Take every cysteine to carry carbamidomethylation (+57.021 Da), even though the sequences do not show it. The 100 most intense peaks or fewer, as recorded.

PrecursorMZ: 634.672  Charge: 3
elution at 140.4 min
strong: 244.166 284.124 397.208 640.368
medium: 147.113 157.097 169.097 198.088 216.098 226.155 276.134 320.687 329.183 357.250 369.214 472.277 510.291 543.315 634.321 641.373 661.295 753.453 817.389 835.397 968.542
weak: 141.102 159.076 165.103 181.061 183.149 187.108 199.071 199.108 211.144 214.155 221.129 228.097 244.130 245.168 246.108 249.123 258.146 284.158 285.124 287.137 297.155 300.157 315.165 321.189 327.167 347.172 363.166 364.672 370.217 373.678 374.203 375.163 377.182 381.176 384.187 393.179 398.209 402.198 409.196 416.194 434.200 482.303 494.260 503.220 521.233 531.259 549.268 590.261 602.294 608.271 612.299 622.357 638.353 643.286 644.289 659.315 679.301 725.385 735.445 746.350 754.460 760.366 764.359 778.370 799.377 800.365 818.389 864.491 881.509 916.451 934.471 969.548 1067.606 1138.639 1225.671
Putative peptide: GVSGTFQSAVSQLPADLPK [very strong, 99%]
Modifications: none; Theoretical neutral mass: 1900.9894 Da; Explained intensity: 81%; From protein: ATP synthase subunit d, mitochondrial (atp-5, Q17763); Species: Caenorhabditis elegans; Measured neutral mass: 1900.994 Da
Peak identities:
* 147.113 = y1
* 244.166 = y2
* 357.250 = y3
* 472.277 = y4
* 543.315 = y5
* 640.368 = y6
* 320.687 = y6 2+
* 753.453 = y7
* 881.509 = y8
* 968.542 = y9
* 1067.606 = y10
* 1138.639 = y11
* 1225.671 = y12
* 157.097 = b2
* 244.130 = b3
* 402.198 = b5
* 549.268 = b6
* 764.359 = b8
* 835.397 = b9
* 934.471 = b10
* 226.155 = y2-H2O
* 622.357 = y6-H2O
* 735.445 = y7-H2O
* 864.491 = y8-NH3
* 384.187 = b5-H2O
* 531.259 = b6-H2O
* 659.315 = b7-H2O
* 746.350 = b8-H2O
* 817.389 = b9-H2O
* 916.451 = b10-H2O
* 374.203 = a5
* 141.102 = int(PA-CO)
* 159.076 = int(GT)
* 169.097 = int(PA)
* 183.149 = int(LP-CO)
* 187.108 = int(VS)
* 198.088 = int(QS-H2O)
* 211.144 = int(LP)
* 216.098 = int(QS)
* 221.129 = int(TF-CO)
* 228.097 = int(SGT-H2O)
* 246.108 = int(SGT)
* 249.123 = int(TF)
* 258.146 = int(SAV)
* 276.134 = int(FQ)
* 284.124 = int(PAD)
* 287.137 = int(QSA)
* 297.155 = int(VSQ-H2O)
* 300.157 = int(ADL)
* 315.165 = int(VSQ)
* 329.183 = int(SQL)
* 363.166 = int(FQS)
* 377.182 = int(TFQ)
* 393.179 = int(SGTF)
* 397.208 = int(LPAD)
* 494.260 = int(PADLP)
* 245.168 = y2 iso1
* 321.189 = y6 2+ iso1
* 398.209 = int(LPAD) iso1
* 641.373 = y6 iso1
* 754.460 = y7 iso1
* 818.389 = b9-H2O iso1
* 969.548 = y9 iso1

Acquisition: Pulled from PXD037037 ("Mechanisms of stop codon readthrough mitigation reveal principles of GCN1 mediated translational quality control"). Species listed for the study: Caenorhabditis elegans and Homo sapiens. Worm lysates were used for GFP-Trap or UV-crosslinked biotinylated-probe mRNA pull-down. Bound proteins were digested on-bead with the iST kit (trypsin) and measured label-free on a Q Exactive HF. The enzyme used for digestion was trypsin. Fragment spectra were generated by HCD and measured on Q Exactive HF.